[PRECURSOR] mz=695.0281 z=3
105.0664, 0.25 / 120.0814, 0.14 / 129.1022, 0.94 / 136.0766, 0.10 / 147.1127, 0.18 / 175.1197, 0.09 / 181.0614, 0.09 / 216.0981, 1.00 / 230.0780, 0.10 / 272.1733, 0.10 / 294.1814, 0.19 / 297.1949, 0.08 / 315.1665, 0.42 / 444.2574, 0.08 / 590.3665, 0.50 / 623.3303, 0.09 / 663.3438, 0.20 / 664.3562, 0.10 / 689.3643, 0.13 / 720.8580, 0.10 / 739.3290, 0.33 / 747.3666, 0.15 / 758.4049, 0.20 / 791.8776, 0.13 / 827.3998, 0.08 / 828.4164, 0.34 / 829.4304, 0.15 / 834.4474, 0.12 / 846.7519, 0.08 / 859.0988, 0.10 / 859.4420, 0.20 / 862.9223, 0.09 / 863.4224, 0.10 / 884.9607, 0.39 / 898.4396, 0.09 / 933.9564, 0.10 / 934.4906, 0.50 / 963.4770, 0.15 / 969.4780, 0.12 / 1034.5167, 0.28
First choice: SQVLSKDYKAEEDPAKFK
Chance of being right: 99%
Modifications: none; Molecular formula: C93H147N23O31; Mass error: -0.4 ppm; Share of listed intensity explained: 70%; Taxon: Homo sapiens; Observed mass: 2082.062 Da; Stretches of unproven order: S1-Q2, S5-K6, Y8-K9, E11-D13, P14-K16
Fragment matches:
- 120.0814: immonium F
- 129.1022: y1-H2O
- 136.0766: immonium Y
- 147.1127: y1
- 216.0981: b2
- 294.1814: y2
- 297.1949: internal-PAK
- 315.1665: b3
- 444.2574: internal-PAKF
- 590.3665: y5
- 623.3303: y16³⁺
- 663.3438: y11²⁺
- 720.8580: y12²⁺
- 747.3666: b13²⁺
- 758.4049: b7
- 828.4164: y14²⁺
- 884.9607: y15²⁺
- 934.4906: y16²⁺
- 963.4770: y8
- 1034.5167: y9

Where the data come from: Sample organism: Homo sapiens. Sample details: strain: HCC1143; material: cells; extract: HLA class I bound peptides (immunoprecipitation); method: Q Exactive. Fragmentation: HCD.